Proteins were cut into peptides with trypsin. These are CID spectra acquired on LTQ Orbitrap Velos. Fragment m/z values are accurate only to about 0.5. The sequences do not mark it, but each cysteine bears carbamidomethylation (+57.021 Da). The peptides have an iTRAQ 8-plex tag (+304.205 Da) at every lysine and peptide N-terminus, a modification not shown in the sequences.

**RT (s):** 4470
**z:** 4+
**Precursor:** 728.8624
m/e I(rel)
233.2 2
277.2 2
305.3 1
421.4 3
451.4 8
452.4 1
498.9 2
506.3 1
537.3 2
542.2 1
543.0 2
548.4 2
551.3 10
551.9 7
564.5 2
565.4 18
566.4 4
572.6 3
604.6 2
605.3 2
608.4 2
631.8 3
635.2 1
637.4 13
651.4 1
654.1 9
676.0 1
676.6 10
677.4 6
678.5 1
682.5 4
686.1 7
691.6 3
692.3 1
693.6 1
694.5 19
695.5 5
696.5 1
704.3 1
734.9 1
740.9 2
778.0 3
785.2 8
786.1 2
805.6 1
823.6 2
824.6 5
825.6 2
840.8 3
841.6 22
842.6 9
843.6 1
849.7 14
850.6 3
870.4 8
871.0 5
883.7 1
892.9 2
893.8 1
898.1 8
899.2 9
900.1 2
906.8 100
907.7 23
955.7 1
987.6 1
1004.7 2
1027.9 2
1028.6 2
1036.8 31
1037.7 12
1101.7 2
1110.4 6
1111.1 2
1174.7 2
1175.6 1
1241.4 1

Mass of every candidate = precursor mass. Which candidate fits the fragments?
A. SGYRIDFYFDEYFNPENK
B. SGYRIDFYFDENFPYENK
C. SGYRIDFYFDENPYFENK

(C)
Matched b and y fragment ions: 13 for A, 16 for B and 19 for C.

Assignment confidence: firm, 99%
Annotation: y1 451.4, y1 iso1 452.4, b6^2 498.9, y2-17 548.4, y6^2 551.3, y2 565.4, y2 iso1 566.4, b7^2 572.6, b8^2 654.1, y3-18 676.6, y3 694.5, y3 iso1 695.5, b10^2 785.2, y4-17 824.6, y4-17 iso1 825.6, y4 841.6, y4 iso1 842.6, b11^2 849.7, b12^2 906.8, y5 1004.7, b14^2 1036.8, y6 1101.7, b15^2 1110.4, b16^2 1174.7